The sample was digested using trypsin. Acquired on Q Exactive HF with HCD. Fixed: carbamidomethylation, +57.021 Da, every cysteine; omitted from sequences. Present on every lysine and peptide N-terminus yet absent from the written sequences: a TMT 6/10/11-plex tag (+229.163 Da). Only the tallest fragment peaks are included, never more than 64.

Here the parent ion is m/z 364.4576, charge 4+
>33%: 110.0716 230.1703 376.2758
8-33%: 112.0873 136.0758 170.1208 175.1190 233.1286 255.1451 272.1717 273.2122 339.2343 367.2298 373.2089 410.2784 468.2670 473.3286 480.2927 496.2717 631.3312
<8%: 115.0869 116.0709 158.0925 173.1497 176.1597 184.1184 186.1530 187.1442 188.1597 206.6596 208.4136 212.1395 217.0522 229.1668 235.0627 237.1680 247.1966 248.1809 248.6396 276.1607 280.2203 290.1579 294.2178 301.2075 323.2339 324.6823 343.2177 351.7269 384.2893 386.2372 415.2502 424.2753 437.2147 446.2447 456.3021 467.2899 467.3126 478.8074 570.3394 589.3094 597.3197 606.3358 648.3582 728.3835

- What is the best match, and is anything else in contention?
  HETLPYGRPR
Confidence: 0.99
Alternatives: nothing close

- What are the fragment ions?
  175.1190	y1
272.1717	y2
648.3582	y5
324.6823	y5++
373.2089	y6++
367.2298	b1
184.1184	b1++
496.2717	b2
248.6396	b2++
597.3197	b3
158.0925	y1-NH3
255.1451	y2-NH3
468.2670	y4-NH3
631.3312	y5-NH3
728.3835	y6-NH3
290.1579	b3-H2O++
339.2343	a1
110.0716	imm(H)
112.0873	imm(R-NH3)
136.0758	imm(Y)
230.1703	tag ion